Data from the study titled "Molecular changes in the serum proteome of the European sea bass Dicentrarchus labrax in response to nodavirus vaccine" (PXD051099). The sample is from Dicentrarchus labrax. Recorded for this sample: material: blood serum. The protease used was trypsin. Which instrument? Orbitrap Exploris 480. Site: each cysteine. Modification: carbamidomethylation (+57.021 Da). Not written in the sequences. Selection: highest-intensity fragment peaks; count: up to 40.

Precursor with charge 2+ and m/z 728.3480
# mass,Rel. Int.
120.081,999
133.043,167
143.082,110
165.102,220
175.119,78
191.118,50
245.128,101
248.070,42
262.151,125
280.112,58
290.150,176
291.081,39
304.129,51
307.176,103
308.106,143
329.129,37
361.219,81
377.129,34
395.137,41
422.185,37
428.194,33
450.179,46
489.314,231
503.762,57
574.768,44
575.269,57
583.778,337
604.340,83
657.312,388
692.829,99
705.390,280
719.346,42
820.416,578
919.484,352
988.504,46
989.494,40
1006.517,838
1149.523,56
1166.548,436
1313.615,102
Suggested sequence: AAFCSVDTDKVSR (almost certain, 99%)
PTMs: only the fixed ones; Theoretical neutral mass: 1454.6824 Da; Precursor error: -0.6 ppm; Bond coverage: 12 of 12; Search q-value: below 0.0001; Protein match: Sushi domain-containing protein (LOC127362481, A0A8P4GD71); Position in protein: 310-322; Taxon: Dicentrarchus labrax; Observed mass: 1454.681 Da; Stretches of unproven order: none
Ions assigned: F immonium at 120.081, y9 at 1006.517, y7 at 820.416, y10 at 1166.548, y11 2+ at 657.312, y8 at 919.484, y10 2+ at 583.778, y6 at 705.390, y4 at 489.314, b3 at 290.150, C(cam) immonium at 133.043, internal FC at 308.106, y2 at 262.151, b2 at 143.082, y11 at 1313.615, y12 2+ at 692.829, y5 at 604.340, y3 at 361.219, y1 at 175.119, internal FC-CO at 280.112, y10-NH3 2+ at 575.269, y9 2+ at 503.762, y10-NH3 at 1149.523, b4 at 450.179, y9-H2O at 988.504, y10-H2O 2+ at 574.768, internal CS at 248.070, parent-H2O 2+ at 719.346, internal FCS at 395.137, y9-NH3 at 989.494, a4 at 422.185, internal FCS-H2O at 377.129